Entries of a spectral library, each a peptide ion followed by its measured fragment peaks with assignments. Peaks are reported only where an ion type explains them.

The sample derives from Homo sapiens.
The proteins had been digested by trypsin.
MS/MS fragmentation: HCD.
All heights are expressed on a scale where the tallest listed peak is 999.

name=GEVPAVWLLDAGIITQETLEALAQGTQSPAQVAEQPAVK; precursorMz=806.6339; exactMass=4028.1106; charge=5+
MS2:
picco 101.072: 234 imm Q
picco 102.056: 113 imm E
picco 129.103: 89 y1-H2O
picco 130.087: 84 y1-NH3
picco 141.103: 126 PA-CO internal
picco 143.118: 296 AV-CO internal
picco 147.113: 271 y1
picco 159.077: 291 a2
picco 169.097: 316 PA internal
picco 171.113: 284 AV internal
picco 187.072: 818 b2
picco 230.114: 205 TQ internal
picco 244.093: 121 DAG internal
picco 268.165: 317 VPA internal
picco 286.141: 339 b3
picco 297.157: 368 PAQ internal
picco 414.271: 728 y4
picco 454.238: 96 b5
picco 525.303: 118 y5-NH3
picco 542.331: 81 y5
picco 553.299: 325 b6
picco 567.327: 92 PAVWL internal
picco 569.317: 444 y11²⁺
picco 668.347: 80 y13-NH3²⁺
picco 671.370: 323 y6
picco 739.378: 104 b7
picco 742.413: 999 y7
picco 811.419: 86 y16-NH3²⁺
picco 841.479: 573 y8
picco 846.934: 76 y17-NH3²⁺
picco 852.468: 206 b8
picco 855.441: 111 y17²⁺
picco 965.528: 76 b9
picco 969.533: 116 y9
picco 1137.632: 620 y11
picco 1224.645: 217 y12
picco 1321.714: 204 b13
Assignment confidence: secure, 99%

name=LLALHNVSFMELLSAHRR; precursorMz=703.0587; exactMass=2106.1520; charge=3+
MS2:
picco 173.129: 38 LS-CO internal
picco 175.119: 170 y1
picco 199.180: 413 a2
picco 201.123: 41 LS internal
picco 227.176: 582 b2
picco 251.151: 136 LH internal
picco 252.110: 113 HN internal
picco 298.212: 504 b3
picco 322.188: 40 ALH internal
picco 426.764: 117 y7²⁺
picco 609.325: 49 y5-NH3
picco 627.669: 161 y16³⁺
picco 628.007: 348 y16³⁺ M+1
picco 630.335: 40 y10²⁺
picco 662.408: 51 b6
picco 665.364: 134 y17³⁺
picco 673.854: 202 y11²⁺
picco 723.389: 239 y12²⁺
picco 771.900: 123 y13-NH3²⁺
picco 780.410: 835 y13²⁺
picco 839.928: 39 y14-H2O²⁺
picco 840.435: 112 y14-NH3²⁺
picco 848.940: 999 y14²⁺
picco 905.487: 311 y15²⁺
picco 940.995: 499 y16²⁺
picco 941.500: 835 y16²⁺ M+1
Assignment confidence: secure, 99%

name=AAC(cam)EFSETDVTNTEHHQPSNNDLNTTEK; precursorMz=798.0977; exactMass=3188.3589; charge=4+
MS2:
picco 303.111: 611 b3
picco 432.155: 101 b4
picco 433.159: 103 SETD internal
picco 437.147: 402 C(cam)EF internal
picco 592.292: 103 y5
picco 616.791: 251 y11²⁺
picco 705.380: 216 y6
picco 820.395: 110 y7
picco 871.049: 109 y23³⁺
picco 920.084: 117 y24³⁺
picco 920.416: 362 y24³⁺ M+1
picco 989.951: 480 y17²⁺
picco 1031.961: 103 y18-NH3²⁺
picco 1040.471: 629 y18²⁺
picco 1048.489: 202 y9
picco 1090.009: 280 y19²⁺
picco 1147.520: 200 y20²⁺
picco 1198.048: 348 y21²⁺
picco 1215.562: 204 y11-NH3
picco 1232.576: 999 y11
picco 1306.089: 97 y23²⁺
picco 1306.590: 246 y23²⁺ M+1
picco 1343.616: 192 y12-NH3
picco 1360.637: 88 y12
Assignment confidence: secure, 99%

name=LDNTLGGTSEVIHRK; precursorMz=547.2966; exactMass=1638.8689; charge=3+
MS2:
picco 102.055: 179 imm E
picco 110.071: 549 imm H
picco 129.102: 999 y1-H2O
picco 130.086: 207 y1-NH3
picco 147.113: 235 y1
picco 198.088: 193 GGT-H2O internal
picco 201.123: 537 a2
picco 216.097: 382 GGT internal
picco 229.117: 332 b2
picco 303.213: 229 y2
picco 313.113: 241 DNT-H2O internal
picco 331.124: 175 DNT internal
picco 343.161: 67 b3
picco 426.198: 86 b4-H2O
picco 440.273: 370 y3
picco 444.207: 72 b4
picco 513.781: 71 y9²⁺
picco 533.292: 95 y10-H2O²⁺
picco 542.299: 368 y10²⁺
picco 553.357: 429 y4
picco 598.841: 68 y11²⁺
picco 599.340: 80 y11²⁺ M+1
picco 652.424: 252 y5
picco 868.497: 226 y7
picco 1026.562: 96 y9
picco 1083.588: 425 y10
Assignment confidence: secure, 99%